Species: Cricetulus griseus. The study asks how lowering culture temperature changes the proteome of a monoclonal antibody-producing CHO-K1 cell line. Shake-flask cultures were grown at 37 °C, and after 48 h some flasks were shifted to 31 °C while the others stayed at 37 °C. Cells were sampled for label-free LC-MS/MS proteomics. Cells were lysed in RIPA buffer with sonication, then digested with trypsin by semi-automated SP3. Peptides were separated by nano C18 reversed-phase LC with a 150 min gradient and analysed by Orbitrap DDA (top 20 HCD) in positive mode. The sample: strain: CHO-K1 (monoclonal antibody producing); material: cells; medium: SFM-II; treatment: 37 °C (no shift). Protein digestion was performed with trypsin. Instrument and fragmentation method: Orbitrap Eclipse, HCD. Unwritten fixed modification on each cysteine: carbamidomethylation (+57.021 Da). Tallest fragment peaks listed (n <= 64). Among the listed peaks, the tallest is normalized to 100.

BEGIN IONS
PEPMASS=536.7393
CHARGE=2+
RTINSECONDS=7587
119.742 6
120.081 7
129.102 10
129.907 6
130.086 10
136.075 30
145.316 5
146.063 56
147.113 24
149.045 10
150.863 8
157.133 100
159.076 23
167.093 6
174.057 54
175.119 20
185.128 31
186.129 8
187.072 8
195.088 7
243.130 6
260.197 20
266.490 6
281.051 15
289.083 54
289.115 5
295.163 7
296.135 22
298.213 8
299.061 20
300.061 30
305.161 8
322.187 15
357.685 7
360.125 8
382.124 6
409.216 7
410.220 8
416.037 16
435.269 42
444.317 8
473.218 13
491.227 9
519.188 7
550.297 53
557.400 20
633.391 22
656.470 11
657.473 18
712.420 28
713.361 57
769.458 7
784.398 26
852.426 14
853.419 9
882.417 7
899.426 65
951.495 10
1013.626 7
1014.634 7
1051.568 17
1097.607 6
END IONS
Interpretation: [Acetyl]-MDAYDLFR - 0.99
Formula: C48H69N11O15S; Monoisotopic mass: 1071.4695 Da; Precursor mass error: -5.1 ppm; Intensity explained: 45%; Observed mass: 1071.464 Da; Order not fixed by the main ion series: none
Matched peaks: {"imm F": 120.081, "imm Y": 136.075, "a1": 146.063, "internal DA-CO": 159.076, "b1": 174.057, "y1": 175.119, "internal DA": 187.072, "b2": 289.083, "y2-NH3": 305.161, "y2": 322.187, "b3": 360.125, "y3": 435.269, "y4": 550.297, "y5": 713.361, "y6": 784.398, "y7": 899.426}
Probable second peptide in the scan: ALTGHLEEVVLALLK/3 at m/z 535.99, with y1 147.113, b2 185.128, y2 260.197, y4 444.317, y5 557.400, y6 656.470, y9 1013.626